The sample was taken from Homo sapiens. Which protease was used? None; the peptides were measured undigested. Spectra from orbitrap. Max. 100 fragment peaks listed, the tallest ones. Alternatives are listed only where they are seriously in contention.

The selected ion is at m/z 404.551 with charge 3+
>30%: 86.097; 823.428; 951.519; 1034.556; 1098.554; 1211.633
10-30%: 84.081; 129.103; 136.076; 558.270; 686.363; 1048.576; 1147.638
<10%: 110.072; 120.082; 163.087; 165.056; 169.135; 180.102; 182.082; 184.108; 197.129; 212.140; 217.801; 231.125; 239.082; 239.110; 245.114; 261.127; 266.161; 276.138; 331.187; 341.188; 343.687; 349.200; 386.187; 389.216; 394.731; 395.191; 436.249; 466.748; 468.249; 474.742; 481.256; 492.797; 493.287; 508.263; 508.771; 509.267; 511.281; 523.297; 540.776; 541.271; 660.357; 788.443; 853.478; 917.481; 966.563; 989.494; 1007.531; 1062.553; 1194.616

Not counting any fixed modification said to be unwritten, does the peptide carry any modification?
Yes, report oxidation on M2.

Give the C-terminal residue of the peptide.
Tyrosine, written Y.

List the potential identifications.
IM(ox)KHKRYGY
Confidence: high, 99%
Runners-up: none found

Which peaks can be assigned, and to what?
Imm-K-NH3 = 84.081, Imm-L/I = 86.097, Imm-H = 110.072, Imm-Y = 136.076, y1 = 182.082, b2-CH4SO = 197.129, b2 = 261.127, int KH = 266.161, int M(ox)K = 276.138, y5^2 = 343.687, y8-NH3^2 = 541.271, y4 = 558.270, y5 = 686.363, y6 = 823.428, y7 = 951.519, b8-CH4SO = 966.563, y8-CH4SO = 1034.556, y8 = 1098.554, prec = 1211.633

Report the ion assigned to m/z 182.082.
m/z 182.082 is due to y1, that is, the last residue (Y), charge 1+.

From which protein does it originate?
F-box only protein 21 (FBXO21, O94952), residues 508 to 516.

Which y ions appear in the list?
y1, y4, y5, y6, y7 and y8.

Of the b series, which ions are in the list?
b2.